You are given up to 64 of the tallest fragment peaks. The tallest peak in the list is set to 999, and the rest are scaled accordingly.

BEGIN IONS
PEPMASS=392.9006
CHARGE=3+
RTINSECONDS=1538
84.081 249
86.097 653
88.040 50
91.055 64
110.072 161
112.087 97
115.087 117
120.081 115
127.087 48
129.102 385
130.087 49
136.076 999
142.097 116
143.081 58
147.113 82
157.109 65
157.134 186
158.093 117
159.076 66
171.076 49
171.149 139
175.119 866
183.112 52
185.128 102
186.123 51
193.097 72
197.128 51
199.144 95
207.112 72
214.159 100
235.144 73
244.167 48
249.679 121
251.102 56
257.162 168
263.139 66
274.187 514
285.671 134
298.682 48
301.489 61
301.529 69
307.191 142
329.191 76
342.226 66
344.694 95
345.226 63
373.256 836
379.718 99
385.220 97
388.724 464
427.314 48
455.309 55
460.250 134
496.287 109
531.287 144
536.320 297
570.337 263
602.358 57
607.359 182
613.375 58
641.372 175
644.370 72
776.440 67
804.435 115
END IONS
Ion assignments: 175.12: y1+ +R | 274.19: y2+ +V | 373.26: y3+ +V | 536.32: y4+ +Y | 607.36: y5+ +A | 496.29: y8++ +RLD | 186.12: b2+ +GK | 342.23: b3+ +R | 455.31: b4+ +L | 570.34: b5+ +D | 285.67: b5++ | 641.37: b6+ +A | 804.44: b7+ +Y | 157.11: y1-H2O+ | 158.09: y1-NH3+ | 257.16: y2-NH3+ | 427.31: a4+ | 613.38: a6+ | 776.44: a7+ | 171.15: int VV-CO | 199.14: int VV | 235.14: int YV-CO | 263.14: int YV | 385.22: int RLD | 84.08: imm K-NH3 | 86.10: imm L/I | 88.04: imm D | 112.09: imm R-NH3 | 136.08: imm Y
Peptide call: GKRLDAYVVR
Probability correct: 99%
Modifications: none | Molecular formula: C52H89N17O14 | Calculated monoisotopic mass: 1175.6775 Da | Matched intensity: 64% | Backbone bonds with an ion: 8 of 9 | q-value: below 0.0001 | Precursor neutral mass: 1175.680 Da | Residues whose order the peaks leave open: G1-K2

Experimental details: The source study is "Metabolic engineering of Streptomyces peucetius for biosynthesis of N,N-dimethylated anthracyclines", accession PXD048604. Derived from Streptomyces peucetius subsp. caesius. The proteins had been digested by trypsin. Acquisition details: instrument Q Exactive HF, fragmentation HCD.